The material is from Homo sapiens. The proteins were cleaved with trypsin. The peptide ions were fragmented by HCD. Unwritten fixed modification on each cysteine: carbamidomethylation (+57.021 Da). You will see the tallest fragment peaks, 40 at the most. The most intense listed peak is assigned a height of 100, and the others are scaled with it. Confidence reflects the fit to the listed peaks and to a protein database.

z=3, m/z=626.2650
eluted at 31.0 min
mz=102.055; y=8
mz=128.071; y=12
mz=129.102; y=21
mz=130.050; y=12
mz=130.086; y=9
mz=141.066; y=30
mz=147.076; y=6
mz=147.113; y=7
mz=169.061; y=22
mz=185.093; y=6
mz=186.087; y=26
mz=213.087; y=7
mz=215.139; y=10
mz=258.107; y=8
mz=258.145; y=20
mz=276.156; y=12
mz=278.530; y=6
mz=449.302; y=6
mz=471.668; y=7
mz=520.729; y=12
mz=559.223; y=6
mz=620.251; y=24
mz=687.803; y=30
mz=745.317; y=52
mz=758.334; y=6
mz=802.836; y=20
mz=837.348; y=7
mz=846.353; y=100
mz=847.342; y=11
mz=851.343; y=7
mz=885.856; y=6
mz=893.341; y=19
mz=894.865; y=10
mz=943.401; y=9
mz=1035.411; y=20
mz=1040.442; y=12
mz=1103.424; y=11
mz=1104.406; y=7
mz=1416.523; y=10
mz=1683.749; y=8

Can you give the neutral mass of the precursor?
Result 1875.773 Da; calc: (m/z − 1.00728) × 3.

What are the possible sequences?
ANSDDERPVASDNDDEK [very high]

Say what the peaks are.
y1+ +K 147.113, y2+ +E 276.156, y5+ +NDD 620.251, y8+ +ASD 893.341, y12++ 687.803, y13++ +D 745.317, y14++ +D 802.836, y15++ +S 846.353, b2+ +AN 186.087, y1-H2O+ 129.102, y1-NH3+ 130.086, y2-H2O+ 258.145, y15-H2O++ 837.348, y16-NH3++ 894.865, b2-NH3+ 169.061, Imm-E 102.055

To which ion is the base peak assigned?
The identity of the m/z 846.353 peak is y15++: the last 15 residues (SDDERPVASDNDDEK), charge 2+.